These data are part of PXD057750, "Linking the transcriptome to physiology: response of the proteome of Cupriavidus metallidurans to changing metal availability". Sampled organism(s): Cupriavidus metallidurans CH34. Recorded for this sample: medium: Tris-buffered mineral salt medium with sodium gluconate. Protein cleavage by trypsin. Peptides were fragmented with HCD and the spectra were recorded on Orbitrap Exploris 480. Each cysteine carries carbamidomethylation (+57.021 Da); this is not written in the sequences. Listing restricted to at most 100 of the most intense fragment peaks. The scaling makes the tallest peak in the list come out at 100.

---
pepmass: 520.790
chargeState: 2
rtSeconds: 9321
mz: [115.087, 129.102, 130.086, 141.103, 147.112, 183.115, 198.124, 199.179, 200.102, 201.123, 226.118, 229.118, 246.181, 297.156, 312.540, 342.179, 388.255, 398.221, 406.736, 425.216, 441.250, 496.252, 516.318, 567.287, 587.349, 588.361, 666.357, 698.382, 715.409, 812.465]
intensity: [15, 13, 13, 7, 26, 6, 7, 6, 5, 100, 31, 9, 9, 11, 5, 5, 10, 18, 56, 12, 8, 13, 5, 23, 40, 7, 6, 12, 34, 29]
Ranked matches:
#1 DLPQAQAAVK - 99%
Mods: none | Chemical formula: C45H77N13O15 | Monoisotopic mass: 1039.5662 Da | Explained intensity: 89% | From protein: Malate dehydrogenase (mdh, Q1LKG0) | Location: 43-52 | Protein's organism: Cupriavidus metallidurans | Measured neutral mass: 1039.565 Da
Peak annotations:
  201.123 a2
  406.736 y8^2
  587.349 y6
  715.409 y7
  226.118 internal PQ
  812.465 y8
  147.112 y1
  567.287 internal PQAQAA
  398.221 y8-NH3^2
  130.086 y1-NH3
  496.252 internal PQAQA
  129.102 y1-H2O
  425.216 internal PQAQ
  698.382 y7-NH3
  297.156 internal PQA
  388.255 y4
  246.181 y2
  229.118 b2
  198.124 internal PQ-CO
  342.179 internal AQAA
  516.318 y5
  200.102 internal QA